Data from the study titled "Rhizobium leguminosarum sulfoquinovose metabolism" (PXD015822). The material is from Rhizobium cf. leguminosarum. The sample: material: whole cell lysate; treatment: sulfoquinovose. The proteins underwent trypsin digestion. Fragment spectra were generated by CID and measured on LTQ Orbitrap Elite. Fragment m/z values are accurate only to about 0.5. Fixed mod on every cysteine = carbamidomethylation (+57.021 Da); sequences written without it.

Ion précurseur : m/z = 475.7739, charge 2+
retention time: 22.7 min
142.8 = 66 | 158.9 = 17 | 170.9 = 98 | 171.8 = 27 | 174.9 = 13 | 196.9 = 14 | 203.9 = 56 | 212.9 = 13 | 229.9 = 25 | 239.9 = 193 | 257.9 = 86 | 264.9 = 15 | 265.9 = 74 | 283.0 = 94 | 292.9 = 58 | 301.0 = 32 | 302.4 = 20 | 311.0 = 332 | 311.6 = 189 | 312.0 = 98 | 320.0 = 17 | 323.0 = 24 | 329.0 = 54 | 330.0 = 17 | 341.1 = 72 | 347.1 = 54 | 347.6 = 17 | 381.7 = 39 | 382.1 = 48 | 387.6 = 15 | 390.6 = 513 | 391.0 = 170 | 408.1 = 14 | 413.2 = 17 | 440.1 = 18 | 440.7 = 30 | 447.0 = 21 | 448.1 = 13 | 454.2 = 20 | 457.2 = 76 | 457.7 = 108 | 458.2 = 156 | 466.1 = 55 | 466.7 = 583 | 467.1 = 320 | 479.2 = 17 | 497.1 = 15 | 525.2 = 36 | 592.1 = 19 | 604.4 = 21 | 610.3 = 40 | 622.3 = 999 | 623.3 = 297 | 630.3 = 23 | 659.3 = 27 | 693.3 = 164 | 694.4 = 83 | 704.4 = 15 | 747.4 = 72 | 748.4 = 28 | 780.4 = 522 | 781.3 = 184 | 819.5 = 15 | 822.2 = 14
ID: GLSAPAIHGK (99%)
Formula: C42H71N13O12
Theoretical neutral mass: 949.5345 Da
Mass error: -1.3 ppm
Explained intensity: 61%
Bond coverage: 6 of 9
Neutral mass: 949.533 Da
Peak labels:
170.9: b2
257.9: b3
311.6: y6++
329.0: b4
341.1: y3
390.6: y8++
466.7: p-H2O++
525.2: y5
604.4: y6-H2O
610.3: b7
622.3: y6
623.3: y6 M+1
693.3: y7
694.4: y7 M+1
747.4: b8
748.4: b8 M+1
780.4: y8
781.3: y8 M+1